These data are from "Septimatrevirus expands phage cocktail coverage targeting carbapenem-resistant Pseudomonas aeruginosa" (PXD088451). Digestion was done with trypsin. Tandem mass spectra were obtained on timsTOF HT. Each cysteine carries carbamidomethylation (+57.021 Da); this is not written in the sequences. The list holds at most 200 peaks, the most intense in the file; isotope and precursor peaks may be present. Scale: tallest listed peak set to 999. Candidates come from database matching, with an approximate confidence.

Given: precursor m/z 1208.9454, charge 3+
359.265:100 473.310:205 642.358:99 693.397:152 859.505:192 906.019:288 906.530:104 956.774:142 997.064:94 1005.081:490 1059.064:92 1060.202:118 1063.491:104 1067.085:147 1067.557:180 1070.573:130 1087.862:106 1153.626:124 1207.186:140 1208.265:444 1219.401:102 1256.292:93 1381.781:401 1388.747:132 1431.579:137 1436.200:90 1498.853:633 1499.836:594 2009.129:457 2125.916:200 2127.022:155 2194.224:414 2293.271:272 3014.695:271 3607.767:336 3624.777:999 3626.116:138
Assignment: NSADYEESCYIVGQPTPVLIGLTEEWVTNVLK - 0.90
Precursor error: +12.1 ppm | Explained intensity: 42% | Bond coverage: 8 of 31 | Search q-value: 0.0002 | From protein: Portal protein (S3_008, A0A3S8G5Z0) | Protein positions: 283-314 | Neutral mass: 3623.814 Da | Order taken from the database: N1-I11, G13-Q14, P15-T16, P17-I20, G21-E25, W26-T28, V30-K32
Peak assignments:
ion	m/z
y_3	359.265
y_4	473.310
y_7	859.505
y_12	1388.747
y_16++	906.019
y_18	2009.129
y_18++	1005.081
y_20	2194.224
y_21	2293.271
b_12	1431.579
p	3624.777